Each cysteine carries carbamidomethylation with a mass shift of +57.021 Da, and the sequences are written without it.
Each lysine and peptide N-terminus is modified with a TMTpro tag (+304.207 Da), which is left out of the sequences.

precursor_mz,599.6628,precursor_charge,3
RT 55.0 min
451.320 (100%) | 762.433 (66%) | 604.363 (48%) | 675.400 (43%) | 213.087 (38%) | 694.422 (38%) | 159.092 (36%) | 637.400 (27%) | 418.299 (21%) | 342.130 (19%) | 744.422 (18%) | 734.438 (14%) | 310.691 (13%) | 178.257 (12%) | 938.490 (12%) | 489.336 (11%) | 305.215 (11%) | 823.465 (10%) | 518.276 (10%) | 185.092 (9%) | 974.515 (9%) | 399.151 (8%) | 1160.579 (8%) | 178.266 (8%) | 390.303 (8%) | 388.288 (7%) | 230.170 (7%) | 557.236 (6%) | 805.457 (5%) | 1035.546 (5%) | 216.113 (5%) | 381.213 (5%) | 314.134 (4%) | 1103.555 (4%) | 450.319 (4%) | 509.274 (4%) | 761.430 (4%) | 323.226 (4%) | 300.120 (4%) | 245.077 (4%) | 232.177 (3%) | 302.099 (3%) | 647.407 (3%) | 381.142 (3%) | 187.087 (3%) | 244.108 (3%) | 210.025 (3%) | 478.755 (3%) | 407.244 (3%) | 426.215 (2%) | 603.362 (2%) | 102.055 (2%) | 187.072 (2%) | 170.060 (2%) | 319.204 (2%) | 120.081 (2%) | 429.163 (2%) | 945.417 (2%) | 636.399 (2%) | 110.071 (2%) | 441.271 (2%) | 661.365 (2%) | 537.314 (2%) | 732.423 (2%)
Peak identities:
451.320  y1 +K
637.400  y2 +W
319.204  y2²⁺
694.422  y3 +G
823.465  y4 +E
938.490  y5 +D
1035.546  y6 +P
518.276  y6²⁺
418.299  b1 +I
489.336  b2 +A
604.363  b3 +D
675.400  b4 +A
762.433  b5 +S
974.515  b7 +PD
1103.555  b8 +E
1160.579  b9 +G
310.691  y2-NH3²⁺
805.457  y4-H2O
509.274  y6-H2O²⁺
744.422  b5-H2O
390.303  a1
647.407  a4
734.438  a5
185.092  internal SP
187.072  internal AD
213.087  internal PD
216.113  internal GW-CO
244.108  internal GW
245.077  internal DE
300.120  internal SPD
302.099  internal DEG
342.130  internal PDE
399.151  internal PDEG
429.163  internal SPDE
102.055  imm E
159.092  imm W
305.215  intact tag
Best match: IADASPDEGWK 0.99
Modifications: only the fixed ones; Elemental formula: C68[13C]14H127N15[15N]4O25; Calculated mass: 1795.9602 Da; Intensity explained: 86%; Bond coverage: 10 of 10; Taxon: Mus musculus

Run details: Derived from Mus musculus. The sample: material: heart. Digested with trypsin. The spectra come from Orbitrap Fusion Lumos, and fragmentation was by HCD.